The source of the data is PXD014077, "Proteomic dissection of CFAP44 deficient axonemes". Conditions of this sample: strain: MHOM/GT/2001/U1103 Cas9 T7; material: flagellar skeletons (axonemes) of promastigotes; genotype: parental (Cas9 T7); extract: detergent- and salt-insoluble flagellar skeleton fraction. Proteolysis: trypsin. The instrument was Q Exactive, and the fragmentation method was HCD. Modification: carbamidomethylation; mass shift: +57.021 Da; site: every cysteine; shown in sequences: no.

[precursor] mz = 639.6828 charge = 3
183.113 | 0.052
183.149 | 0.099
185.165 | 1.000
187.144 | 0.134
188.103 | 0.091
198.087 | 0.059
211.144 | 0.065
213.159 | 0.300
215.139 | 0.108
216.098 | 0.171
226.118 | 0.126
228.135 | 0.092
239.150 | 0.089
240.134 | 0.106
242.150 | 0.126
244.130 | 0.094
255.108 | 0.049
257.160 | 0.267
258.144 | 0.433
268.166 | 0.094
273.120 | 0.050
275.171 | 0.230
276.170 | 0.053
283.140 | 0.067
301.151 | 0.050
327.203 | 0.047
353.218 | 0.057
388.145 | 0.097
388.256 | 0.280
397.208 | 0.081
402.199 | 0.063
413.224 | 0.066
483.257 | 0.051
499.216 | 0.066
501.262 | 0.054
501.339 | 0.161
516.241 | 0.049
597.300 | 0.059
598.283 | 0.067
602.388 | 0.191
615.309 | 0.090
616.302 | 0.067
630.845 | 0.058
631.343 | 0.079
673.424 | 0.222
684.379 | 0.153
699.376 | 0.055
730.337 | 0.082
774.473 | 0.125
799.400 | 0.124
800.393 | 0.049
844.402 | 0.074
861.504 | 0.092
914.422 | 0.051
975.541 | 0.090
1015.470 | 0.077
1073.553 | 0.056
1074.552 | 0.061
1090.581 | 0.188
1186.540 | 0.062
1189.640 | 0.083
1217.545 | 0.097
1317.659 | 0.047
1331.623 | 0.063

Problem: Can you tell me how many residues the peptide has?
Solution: Length: 18 residues.

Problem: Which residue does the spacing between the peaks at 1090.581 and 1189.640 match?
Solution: The peaks are 99.059 apart, matching valine (V) with residue mass 99.068.

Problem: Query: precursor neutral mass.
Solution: 1916.027 Da, obtained as 3 × (m/z − 1.00728).

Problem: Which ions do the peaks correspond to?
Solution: {"a2": 185.165, "int. TL-CO": 187.144, "int. NT-CO": 188.103, "int. NT-H2O": 198.087, "b2": 213.159, "int. TL": 215.139, "int. NT": 216.098, "int. LN": 228.135, "int. LQ": 242.150, "int. DK": 244.130, "int. NTG-H2O": 255.108, "y2-H2O": 257.160, "y2-NH3": 258.144, "int. NTG": 273.120, "y2": 275.171, "int. GDK": 301.151, "b3": 327.203, "int. NTGD": 388.145, "y3": 388.256, "int. TGDK": 402.199, "y4": 501.339, "y5": 602.388, "y6": 673.424, "y7": 774.473, "y8": 861.504, "y9": 975.541, "y10-NH3": 1073.553, "y10-NH3 M+1": 1074.552, "y10": 1090.581, "y11": 1189.640}

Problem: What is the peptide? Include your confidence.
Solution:
  VLNTGDKVDNSTATLLQK [99%]

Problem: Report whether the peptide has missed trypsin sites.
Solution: The missed-cleavage count is 1, with no cut after K7.